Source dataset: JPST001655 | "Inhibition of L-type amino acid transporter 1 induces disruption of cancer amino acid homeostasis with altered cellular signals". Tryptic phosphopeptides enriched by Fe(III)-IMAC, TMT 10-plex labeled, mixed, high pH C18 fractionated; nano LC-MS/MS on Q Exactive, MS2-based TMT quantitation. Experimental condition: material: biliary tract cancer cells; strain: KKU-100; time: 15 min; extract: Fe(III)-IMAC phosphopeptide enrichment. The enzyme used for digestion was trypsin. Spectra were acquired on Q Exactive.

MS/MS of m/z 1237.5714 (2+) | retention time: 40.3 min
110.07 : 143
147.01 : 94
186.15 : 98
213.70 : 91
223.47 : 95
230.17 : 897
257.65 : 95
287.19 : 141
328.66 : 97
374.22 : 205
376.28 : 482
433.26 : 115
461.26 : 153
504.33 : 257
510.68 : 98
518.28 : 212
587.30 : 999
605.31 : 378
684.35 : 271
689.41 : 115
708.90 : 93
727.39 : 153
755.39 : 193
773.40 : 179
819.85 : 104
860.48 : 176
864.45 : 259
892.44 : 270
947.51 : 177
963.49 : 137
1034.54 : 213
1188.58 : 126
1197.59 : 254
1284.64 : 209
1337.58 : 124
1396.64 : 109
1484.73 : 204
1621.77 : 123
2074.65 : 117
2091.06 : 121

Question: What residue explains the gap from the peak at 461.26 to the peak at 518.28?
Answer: The observed gap, 57.02, agrees with the residue mass of glycine (G), 57.02.

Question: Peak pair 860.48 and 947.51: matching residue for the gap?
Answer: The separation is 87.03, consistent with serine (S) at residue mass 87.03.

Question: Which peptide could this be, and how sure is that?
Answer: (tmt)-GSSGS(ph)PAHAESYSSGGGGQQK(tmt)
Certainty: high, 99%

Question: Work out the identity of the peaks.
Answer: 587.30: b5-H3PO4 | 230.17: tag ion | 376.28: y1 | 684.35: b6-H3PO4 | 892.44: b8-H3PO4 | 504.33: y2 | 1197.59: y10 | 1034.54: y9 | 518.28: b4 | 1284.64: y11 | 374.22: b2 | 1484.73: y13 | 755.39: b7-H3PO4 | 947.51: y8 | 860.48: y7 | 461.26: b3 | 110.07: H immonium | 287.19: b1 | 963.49: b9-H3PO4 | 1188.58: p-H3PO4++ | 1621.77: y14 | 689.41: y4 | 433.26: a3 | 1396.64: y12-NH3

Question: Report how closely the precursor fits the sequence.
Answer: Error in ppm: +0.2 (calculated m/z 1237.5711).

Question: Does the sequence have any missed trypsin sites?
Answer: None present.